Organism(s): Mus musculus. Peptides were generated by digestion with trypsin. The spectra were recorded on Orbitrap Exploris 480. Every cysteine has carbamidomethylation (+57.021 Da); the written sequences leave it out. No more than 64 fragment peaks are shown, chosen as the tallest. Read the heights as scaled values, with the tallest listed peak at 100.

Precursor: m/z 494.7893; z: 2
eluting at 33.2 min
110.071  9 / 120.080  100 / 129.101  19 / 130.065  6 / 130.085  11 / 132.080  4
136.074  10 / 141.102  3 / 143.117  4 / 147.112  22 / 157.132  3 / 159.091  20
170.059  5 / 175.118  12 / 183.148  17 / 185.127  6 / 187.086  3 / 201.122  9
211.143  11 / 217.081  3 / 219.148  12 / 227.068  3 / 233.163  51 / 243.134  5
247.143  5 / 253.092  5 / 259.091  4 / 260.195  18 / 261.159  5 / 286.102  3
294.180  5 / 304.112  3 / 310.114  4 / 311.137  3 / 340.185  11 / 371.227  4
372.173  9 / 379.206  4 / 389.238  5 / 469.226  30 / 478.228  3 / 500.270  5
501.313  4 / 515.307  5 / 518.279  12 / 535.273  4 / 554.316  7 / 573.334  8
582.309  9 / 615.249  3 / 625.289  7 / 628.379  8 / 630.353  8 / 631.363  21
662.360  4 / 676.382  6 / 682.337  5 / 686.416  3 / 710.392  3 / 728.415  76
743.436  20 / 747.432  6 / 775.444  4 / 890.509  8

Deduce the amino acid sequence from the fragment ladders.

With a charge of 2+, the precursor at m/z 494.7893 amounts to 987.564 Da as a neutral molecule.

Start at 19.018 (water plus a proton) and follow the y series from the C-terminus:
y1 147.112: +128.094 = K
y2 260.195: +113.083 = L/I
y3 389.238: +129.043 = E
y4 518.279: +129.041 = E
y5 631.363: +113.084 = L/I
y6 728.415: +97.052 = P
From the end of the y ladder to the whole peptide (MH+): 260.16 = a gap that fits F + L/I (order open)

Combined: (260.16 Da)PLEELK. These steps give only the mass of each gap. Each L may be isoleucine.

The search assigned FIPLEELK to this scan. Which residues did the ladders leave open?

260.16: FI, 260.152 by calculation
Peptide mass: 987.564 Da (calculated).

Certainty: very strong
What each peak is: immonium F 120.080; y1-18 129.101; y1-17 130.085; y1 147.112; int IP-28 183.148; int IP 211.143; a2 233.163; int LE 243.134; int EE 259.091; y2 260.195; b2 261.159; int PLE 340.185; y3-18 371.227; int LEE 372.173; y3 389.238; int PLEE 469.226; y4-18 500.270; y4 518.279; int PLEEL 582.309; y5 631.363; y6 728.415